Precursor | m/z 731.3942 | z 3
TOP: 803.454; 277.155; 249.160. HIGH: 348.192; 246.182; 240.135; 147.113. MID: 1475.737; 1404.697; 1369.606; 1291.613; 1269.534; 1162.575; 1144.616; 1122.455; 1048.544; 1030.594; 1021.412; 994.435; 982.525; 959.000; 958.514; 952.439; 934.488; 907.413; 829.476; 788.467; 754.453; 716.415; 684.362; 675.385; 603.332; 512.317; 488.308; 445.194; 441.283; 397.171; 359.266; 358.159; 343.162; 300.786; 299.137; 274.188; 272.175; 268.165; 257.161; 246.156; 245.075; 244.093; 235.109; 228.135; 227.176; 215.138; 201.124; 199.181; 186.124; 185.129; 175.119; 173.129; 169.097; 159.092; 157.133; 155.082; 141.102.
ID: IYAIAK[Carbamidomethyl]ALENNMSLDEIVK, probability 0.70; else something else, probability 0.30
Annotation: 147.113 (y1), 157.133 (AI-28 internal), 173.129 (SL-28 internal), 185.129 (AI internal), 201.124 (SL internal), 235.109 (YA internal), 244.093 (EN internal), 245.075 (DE internal), 246.182 (y2), 249.160 (a2), 257.161 (AK[Carbamidomethyl] internal), 277.155 (b2), 348.192 (b3), 358.159 (LDE internal), 359.266 (y3), 441.283 (AIAK[Carbamidomethyl] internal), 445.194 (SLDE internal), 488.308 (y4), 603.332 (y5), 716.415 (y6), 788.467 (b7), 803.454 (y7), 934.488 (y8), 958.514 (y17^2+), 1030.594 (b9), 1048.544 (y9), 1162.575 (y10), 1291.613 (y11), 1404.697 (y12), 1475.737 (y13)

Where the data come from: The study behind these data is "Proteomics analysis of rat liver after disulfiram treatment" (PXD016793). The sample derives from Rattus norvegicus. Conditions of this sample: strain: Sprague-Dawley; material: liver; treatment: none (standard diet alone); dose: 0 mg/kg body weight; medium: standard diet; time: 12 weeks. enzyme=trypsin. Which instrument and fragmentation? Q Exactive and HCD.